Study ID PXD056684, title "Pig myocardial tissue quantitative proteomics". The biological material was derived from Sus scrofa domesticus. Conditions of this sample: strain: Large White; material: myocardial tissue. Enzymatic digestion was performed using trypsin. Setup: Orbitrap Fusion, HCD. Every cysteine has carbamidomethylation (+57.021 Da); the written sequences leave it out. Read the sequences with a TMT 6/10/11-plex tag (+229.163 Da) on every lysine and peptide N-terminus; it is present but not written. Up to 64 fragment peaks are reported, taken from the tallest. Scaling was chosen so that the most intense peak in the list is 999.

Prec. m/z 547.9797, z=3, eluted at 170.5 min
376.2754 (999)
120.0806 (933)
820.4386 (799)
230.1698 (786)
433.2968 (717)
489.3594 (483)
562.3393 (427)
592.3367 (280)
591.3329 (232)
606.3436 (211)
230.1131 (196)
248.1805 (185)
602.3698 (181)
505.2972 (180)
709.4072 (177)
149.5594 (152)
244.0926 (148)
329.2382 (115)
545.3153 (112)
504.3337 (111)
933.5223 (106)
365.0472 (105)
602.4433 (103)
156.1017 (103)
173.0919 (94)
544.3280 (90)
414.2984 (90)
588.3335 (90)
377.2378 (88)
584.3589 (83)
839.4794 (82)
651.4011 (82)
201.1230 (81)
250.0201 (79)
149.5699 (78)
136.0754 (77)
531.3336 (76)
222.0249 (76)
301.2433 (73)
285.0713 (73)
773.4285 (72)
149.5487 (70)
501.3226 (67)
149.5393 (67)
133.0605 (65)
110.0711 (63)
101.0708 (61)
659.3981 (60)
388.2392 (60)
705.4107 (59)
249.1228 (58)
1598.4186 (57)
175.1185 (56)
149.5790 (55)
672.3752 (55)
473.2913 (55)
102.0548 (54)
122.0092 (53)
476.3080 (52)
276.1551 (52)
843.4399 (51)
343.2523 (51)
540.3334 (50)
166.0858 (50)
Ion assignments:
* 376.2754 = y1 +K
* 433.2968 = y2 +G
* 562.3393 = y3 +E
* 709.4072 = y4 +F
* 377.2378 = b1 +F
* 505.2972 = b2 +Q
* 606.3436 = b3 +T
* 705.4107 = b4 +V
* 820.4386 = b5 +D
* 933.5223 = b6 +L
* 544.3280 = y3-H2O
* 545.3153 = y3-NH3
* 588.3335 = b3-H2O
* 201.1230 = int. TV
* 230.1131 = int. QT
* 101.0708 = imm(Q)
* 102.0548 = imm(E)
* 120.0806 = imm(F)
* 230.1698 = whole tag
Likeliest peptide: FQTVDLFEGK
Confidence in the match: 0.99
Modified residues: only the fixed ones
Molecular formula: C71[13C]8H122N14[15N]2O21
Error: -0.4 ppm
Measured neutral mass: 1640.917 Da
Order not fixed by the main ion series: none